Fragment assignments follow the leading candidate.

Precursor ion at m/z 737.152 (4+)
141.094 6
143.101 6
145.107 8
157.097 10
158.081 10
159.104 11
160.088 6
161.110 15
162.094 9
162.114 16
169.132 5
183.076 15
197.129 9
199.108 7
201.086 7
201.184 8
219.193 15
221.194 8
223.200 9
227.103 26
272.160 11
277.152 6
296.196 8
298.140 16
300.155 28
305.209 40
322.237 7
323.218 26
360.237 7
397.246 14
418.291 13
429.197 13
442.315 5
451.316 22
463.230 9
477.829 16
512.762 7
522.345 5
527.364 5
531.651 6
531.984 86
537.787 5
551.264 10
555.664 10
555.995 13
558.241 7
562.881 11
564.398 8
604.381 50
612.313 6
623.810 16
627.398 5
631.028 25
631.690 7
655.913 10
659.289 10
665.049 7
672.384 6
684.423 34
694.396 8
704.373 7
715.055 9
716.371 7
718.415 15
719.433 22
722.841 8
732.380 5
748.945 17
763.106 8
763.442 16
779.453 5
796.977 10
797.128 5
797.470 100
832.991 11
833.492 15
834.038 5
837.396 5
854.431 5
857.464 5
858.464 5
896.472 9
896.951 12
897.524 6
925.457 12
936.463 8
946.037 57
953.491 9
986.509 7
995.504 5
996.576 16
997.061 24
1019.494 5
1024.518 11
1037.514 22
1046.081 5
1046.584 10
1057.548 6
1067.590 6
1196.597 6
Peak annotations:
| m/z | ion |
|---|---|
| 451.316 | y1+ +K[iTRAQ8plex] |
| 442.315 | y2++ +K[iTRAQ8plex] |
| 477.829 | y3++ +A |
| 527.364 | y4++ +V |
| 562.881 | y5++ +A |
| 627.398 | y6++ +E |
| 655.913 | y7++ +G |
| 684.423 | y8++ +G |
| 748.945 | y9++ +E |
| 797.470 | y10++ +P |
| 531.984 | y10+++ |
| 832.991 | y11++ +A |
| 555.664 | y11+++ |
| 946.037 | y13++ +PE |
| 631.028 | y13+++ |
| 763.106 | y17+++ |
| 201.086 | b2+ +[Acetyl]-SA |
| 300.155 | b3+ +V |
| 429.197 | b4+ +E |
| 558.241 | b5+ +E |
| 659.289 | b6+ +T |
| 183.076 | b2-H2O+ |
| 837.396 | b8-H2O+ |
| 936.463 | b9-H2O+ |
| 1037.514 | b10-H2O+ |
| 272.160 | a3+ |
| 169.132 | PV-CO internal |
| 197.129 | PV internal |
| 199.108 | TP internal |
| 227.103 | PE internal |
| 296.196 | PVV internal |
| 298.140 | PEA internal |
| 397.246 | TPVV internal |
| 305.209 | tag ion |
| 555.995 | y11+++ 13C |
| 763.442 | y17+++ 13C |
| 833.492 | y11++ 13C |
Matches:
1. [Acetyl]-SAVEETPVVTPEAPEGGEAVAK[iTRAQ8plex]K[iTRAQ8plex] | 99%
Mods: acetylation on the N-terminus, an iTRAQ 8-plex tag on K22 and an iTRAQ 8-plex tag on K23; Elemental formula: C115[13C]14H213N31[15N]2O44; Matched intensity: 54%; Bonds covered: 17 of 22; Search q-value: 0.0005; Protein match: Uncharacterized protein (PTTT1_LOCUS19832, A0A8J9X2Y2); Residues: 2-24; Taxon: Phaeodactylum tricornutum; Measured neutral mass: 2944.579 Da; Order not fixed by the main ion series: S1-A2, P7-T10, P11-E12

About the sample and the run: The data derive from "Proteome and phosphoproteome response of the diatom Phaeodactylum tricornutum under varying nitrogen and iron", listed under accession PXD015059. Sample: Phaeodactylum tricornutum. Sample conditions: material: cells. Proteins were proteolysed with trypsin. Instrument used: LTQ Orbitrap Velos.